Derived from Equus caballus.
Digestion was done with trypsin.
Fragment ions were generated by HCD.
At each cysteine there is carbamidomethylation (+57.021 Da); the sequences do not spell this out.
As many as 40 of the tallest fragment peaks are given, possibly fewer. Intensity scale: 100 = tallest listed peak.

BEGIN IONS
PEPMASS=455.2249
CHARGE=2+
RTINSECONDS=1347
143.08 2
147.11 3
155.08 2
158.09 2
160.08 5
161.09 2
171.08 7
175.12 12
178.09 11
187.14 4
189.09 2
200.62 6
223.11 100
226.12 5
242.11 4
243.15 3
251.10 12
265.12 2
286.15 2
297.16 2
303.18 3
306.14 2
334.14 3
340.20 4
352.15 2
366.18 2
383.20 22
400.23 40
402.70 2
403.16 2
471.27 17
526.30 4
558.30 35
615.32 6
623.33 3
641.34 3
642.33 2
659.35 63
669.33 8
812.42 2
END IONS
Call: SYTSAPGAR (99%)
Modified residues: none; Monoisotopic mass: 908.4352 Da; Error: +0.1 ppm; Backbone bonds with an ion: 6 of 8; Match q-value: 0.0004
Assigned peaks: 175.12 is y1, 303.18 is y3, 400.23 is y4, 200.62 is y4 2+, 471.27 is y5, 558.30 is y6, 659.35 is y7, 251.10 is b2, 352.15 is b3, 158.09 is y1-NH3, 286.15 is y3-NH3, 383.20 is y4-NH3, 641.34 is y7-H2O, 402.70 is y8-H2O 2+, 334.14 is b3-H2O, 223.11 is a2, 155.08 is internal-PG, 161.09 is internal-TS-CO, 171.08 is internal-TS-H2O, 189.09 is internal-TS, 226.12 is internal-APG, 265.12 is internal-YT, 297.16 is internal-APGA